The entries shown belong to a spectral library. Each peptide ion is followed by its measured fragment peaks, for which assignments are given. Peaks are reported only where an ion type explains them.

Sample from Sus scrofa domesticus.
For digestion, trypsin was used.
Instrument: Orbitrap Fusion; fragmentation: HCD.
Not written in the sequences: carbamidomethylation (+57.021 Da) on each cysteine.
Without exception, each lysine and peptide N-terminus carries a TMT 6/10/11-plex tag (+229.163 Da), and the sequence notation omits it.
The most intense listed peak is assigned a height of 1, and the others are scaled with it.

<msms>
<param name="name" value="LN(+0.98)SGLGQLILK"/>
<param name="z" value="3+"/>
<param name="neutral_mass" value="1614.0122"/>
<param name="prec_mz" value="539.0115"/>
<mz>489.360 376.276 900.497 602.334 230.170 715.418 602.443 772.439 687.420 458.280 343.254 872.503 101.071 715.528 545.313 1013.582 315.260 574.340 985.589</mz>
<abundance>1.000 0.815 0.534 0.521 0.482 0.357 0.355 0.231 0.160 0.140 0.122 0.113 0.083 0.077 0.071 0.065 0.051 0.036 0.036</abundance>
<label>"y2" "y1" "b7" "b4" "tag ion" "b5" "y3" "b6" "a5" "b2" "b1" "a7" "Imm-Q" "y4" "b3" "b8" "a1" "a4" "a8"</label>
</msms>
Match probability: 99%